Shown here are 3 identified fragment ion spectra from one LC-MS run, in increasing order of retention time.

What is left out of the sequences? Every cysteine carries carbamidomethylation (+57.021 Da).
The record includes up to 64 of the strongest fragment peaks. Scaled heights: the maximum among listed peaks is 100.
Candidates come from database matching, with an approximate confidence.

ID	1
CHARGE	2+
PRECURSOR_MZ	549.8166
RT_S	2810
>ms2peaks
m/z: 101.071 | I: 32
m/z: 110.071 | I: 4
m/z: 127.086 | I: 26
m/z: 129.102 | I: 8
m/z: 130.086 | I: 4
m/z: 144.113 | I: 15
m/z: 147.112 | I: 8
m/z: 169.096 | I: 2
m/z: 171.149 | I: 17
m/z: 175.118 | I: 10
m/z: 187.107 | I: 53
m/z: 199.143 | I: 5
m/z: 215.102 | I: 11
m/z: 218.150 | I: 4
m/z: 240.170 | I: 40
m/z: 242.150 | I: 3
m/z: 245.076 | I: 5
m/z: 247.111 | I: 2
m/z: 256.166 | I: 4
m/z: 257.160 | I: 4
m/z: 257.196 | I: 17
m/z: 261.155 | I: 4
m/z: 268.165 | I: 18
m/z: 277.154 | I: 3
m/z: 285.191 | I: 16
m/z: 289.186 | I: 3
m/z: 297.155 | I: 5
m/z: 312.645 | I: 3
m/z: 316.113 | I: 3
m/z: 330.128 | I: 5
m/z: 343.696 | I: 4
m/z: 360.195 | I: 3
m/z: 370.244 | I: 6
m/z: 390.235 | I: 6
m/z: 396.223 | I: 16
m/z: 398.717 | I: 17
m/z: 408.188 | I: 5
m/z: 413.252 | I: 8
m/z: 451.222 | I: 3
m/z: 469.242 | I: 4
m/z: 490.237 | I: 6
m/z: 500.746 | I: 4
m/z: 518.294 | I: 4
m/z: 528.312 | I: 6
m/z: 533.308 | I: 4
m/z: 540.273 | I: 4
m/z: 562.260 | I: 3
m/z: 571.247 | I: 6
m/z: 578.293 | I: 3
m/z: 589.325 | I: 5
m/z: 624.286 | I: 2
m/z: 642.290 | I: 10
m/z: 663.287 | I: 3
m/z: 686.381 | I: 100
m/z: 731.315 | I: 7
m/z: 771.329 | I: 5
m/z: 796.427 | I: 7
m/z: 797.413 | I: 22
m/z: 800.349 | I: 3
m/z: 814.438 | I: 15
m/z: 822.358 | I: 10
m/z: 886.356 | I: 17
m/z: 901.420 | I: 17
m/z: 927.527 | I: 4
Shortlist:
* (carb)-KLQPAQTAAK, 85%
* K(carb)LQPAQTAAK, 10%
The fragments leave the site open.
Identified fragments (top candidate): 101.071 [Q immonium]; 129.102 [y1-H2O]; 130.086 [y1-NH3]; 144.113 [a1]; 147.112 [y1]; 169.096 [PA internal]; 218.150 [y2]; 242.150 [LQ internal]; 257.196 [a2]; 268.165 [b2-NH3]; 285.191 [b2]; 289.186 [y3]; 297.155 [QPA internal]; 343.696 [y7^2+]; 390.235 [y4]; 396.223 [b3-NH3]; 398.717 [y8-H2O^2+]; 413.252 [b3]; 469.242 [PAQTA internal]; 518.294 [y5]; 540.273 [PAQTAA internal]; 589.325 [y6]; 686.381 [y7]; 796.427 [y8-H2O]; 797.413 [y8-NH3]; 814.438 [y8]; 927.527 [y9]

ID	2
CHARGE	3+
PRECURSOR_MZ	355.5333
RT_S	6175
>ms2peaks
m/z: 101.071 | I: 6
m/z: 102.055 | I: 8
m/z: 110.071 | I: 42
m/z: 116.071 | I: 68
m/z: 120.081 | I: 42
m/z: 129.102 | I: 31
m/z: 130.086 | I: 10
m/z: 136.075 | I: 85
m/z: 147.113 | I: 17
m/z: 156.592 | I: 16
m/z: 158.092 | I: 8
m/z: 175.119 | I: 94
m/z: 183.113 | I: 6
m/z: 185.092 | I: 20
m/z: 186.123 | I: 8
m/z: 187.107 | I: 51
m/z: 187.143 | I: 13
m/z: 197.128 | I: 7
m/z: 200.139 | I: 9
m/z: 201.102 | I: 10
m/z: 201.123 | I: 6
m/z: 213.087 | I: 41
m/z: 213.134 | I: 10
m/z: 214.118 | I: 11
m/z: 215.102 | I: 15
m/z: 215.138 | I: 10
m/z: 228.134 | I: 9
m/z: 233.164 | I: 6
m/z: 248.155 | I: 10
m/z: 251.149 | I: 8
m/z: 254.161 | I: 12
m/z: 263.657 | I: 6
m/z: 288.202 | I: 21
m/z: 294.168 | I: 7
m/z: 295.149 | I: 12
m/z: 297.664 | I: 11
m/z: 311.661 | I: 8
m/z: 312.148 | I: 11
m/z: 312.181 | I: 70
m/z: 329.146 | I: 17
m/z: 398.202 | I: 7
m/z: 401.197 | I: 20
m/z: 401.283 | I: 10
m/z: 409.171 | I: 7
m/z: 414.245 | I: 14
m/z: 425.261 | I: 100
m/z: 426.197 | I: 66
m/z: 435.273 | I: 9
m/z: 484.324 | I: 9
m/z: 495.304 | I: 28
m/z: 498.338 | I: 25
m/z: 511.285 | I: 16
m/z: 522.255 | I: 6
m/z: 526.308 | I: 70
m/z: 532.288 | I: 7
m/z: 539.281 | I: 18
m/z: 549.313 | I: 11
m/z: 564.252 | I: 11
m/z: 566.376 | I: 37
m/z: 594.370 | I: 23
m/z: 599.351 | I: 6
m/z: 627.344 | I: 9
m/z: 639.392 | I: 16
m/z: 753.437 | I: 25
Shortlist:
* PDVNLTIHR, 99%
Identified fragments: 110.071 [H immonium]; 156.592 [y2^2+]; 158.092 [y1-NH3]; 175.119 [y1]; 185.092 [a2]; 186.123 [VN-CO internal]; 187.107 [DV-CO internal]; 187.143 [LT-CO internal]; 197.128 [LT-H2O internal]; 200.139 [NL-CO internal]; 213.087 [b2]; 213.134 [y3^2+]; 214.118 [VN internal]; 215.102 [DV internal]; 215.138 [LT internal]; 228.134 [NL internal]; 251.149 [IH internal]; 263.657 [y4^2+]; 294.168 [y2-H2O]; 295.149 [y2-NH3]; 312.181 [y2]; 329.146 [DVN internal]; 398.202 [a4]; 409.171 [b4-NH3]; 425.261 [y3]; 426.197 [b4]; 511.285 [a5]; 522.255 [b5-NH3]; 526.308 [y4]; 539.281 [b5]; 639.392 [y5]; 753.437 [y6]

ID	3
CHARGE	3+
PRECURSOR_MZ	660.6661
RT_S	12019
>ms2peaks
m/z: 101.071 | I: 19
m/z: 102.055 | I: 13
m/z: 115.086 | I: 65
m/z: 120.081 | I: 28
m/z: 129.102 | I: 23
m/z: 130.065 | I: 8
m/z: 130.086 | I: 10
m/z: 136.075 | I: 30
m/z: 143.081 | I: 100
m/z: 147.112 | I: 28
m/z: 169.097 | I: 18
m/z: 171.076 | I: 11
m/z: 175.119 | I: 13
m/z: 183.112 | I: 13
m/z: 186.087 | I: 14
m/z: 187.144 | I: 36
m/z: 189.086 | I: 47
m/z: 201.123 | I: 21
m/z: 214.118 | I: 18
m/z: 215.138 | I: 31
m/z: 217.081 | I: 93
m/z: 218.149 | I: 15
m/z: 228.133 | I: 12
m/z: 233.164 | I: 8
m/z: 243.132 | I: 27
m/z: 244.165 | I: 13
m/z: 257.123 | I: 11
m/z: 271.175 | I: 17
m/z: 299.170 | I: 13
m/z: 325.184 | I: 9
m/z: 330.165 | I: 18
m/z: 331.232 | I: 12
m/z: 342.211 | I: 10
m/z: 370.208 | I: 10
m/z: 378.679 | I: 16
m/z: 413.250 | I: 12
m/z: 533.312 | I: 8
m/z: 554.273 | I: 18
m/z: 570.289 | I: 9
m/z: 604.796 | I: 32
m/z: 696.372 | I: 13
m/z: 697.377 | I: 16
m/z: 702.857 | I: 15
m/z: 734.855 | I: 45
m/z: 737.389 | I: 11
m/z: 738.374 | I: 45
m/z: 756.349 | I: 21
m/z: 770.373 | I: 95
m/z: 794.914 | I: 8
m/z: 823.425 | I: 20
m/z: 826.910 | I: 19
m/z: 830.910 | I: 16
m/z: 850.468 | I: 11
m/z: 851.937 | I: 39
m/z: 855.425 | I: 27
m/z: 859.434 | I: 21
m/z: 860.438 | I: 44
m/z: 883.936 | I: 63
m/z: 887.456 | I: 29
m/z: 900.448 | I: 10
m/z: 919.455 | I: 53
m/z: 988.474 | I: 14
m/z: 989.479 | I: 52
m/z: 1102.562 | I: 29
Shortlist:
* AAAGGLAM(ox)LTSMRPTLCSR, 99%
Identified fragments: 115.086 [a2]; 143.081 [b2]; 175.119 [y1]; 186.087 [AGG internal]; 214.118 [b3]; 228.133 [GGL internal]; 257.123 [AAGG internal]; 299.170 [AGGL internal]; 554.273 [y9^2+]; 604.796 [y10^2+]; 702.857 [y12-CH4SO^2+]; 734.855 [y12^2+]; 738.374 [y13-CH4SO^2+]; 770.373 [y13^2+]; 794.914 [y14-CH4SO^2+]; 823.425 [y15-CH4SO^2+]; 826.910 [y14^2+]; 851.937 [y16-CH4SO^2+]; 855.425 [y15^2+]; 883.936 [y16^2+]; 887.456 [y17-CH4SO^2+]; 919.455 [y17^2+]

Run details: Organism(s): Homo sapiens. Proteins were subjected to digestion with trypsin. Fragmented by HCD.